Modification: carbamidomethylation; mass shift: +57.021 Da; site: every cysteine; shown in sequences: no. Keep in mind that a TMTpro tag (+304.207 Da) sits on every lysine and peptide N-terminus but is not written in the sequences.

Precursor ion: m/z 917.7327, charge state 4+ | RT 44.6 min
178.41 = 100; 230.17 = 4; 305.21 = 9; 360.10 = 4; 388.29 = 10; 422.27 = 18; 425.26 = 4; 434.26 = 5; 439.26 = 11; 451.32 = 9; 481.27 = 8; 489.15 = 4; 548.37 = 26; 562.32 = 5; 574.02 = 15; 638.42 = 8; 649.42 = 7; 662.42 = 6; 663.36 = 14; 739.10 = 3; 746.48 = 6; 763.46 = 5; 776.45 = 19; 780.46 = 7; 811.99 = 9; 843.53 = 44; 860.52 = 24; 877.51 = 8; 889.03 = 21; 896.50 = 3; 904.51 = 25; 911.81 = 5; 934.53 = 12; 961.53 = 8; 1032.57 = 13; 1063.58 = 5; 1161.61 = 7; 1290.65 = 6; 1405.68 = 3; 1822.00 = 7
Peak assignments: {"843.53": "y5", "548.37": "y2", "904.51": "b5", "860.52": "y10++", "889.03": "y11++", "776.45": "b4", "422.27": "y5++", "574.02": "y10+++", "663.36": "b3", "1032.57": "b7", "451.32": "y1", "305.21": "cleaved tag", "811.99": "y9++", "877.51": "internal-PPSYK", "638.42": "y6++", "961.53": "b6", "1161.61": "b8", "649.42": "y3", "780.46": "internal-PSYK", "746.48": "y4", "1290.65": "b9", "434.26": "b1", "562.32": "b2", "763.46": "y8++", "360.10": "internal-DED", "489.15": "internal-EDED", "1405.68": "b10"}
Sequences that fit:
1. EQTLQGAEEDEDLEGPPSYKPPTPK [99%]
Theoretical neutral mass: 3666.9086 Da
Precursor error: -1.9 ppm
Explained intensity: 65%
Backbone bonds with an ion: 20 of 24
Observed mass: 3666.902 Da

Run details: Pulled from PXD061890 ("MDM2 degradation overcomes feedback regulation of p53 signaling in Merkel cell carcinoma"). Organism(s): Homo sapiens. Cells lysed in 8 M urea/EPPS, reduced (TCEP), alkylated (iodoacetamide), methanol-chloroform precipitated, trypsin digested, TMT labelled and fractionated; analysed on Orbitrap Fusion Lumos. Protease for the digest: trypsin. Setup: Orbitrap Fusion Lumos, HCD.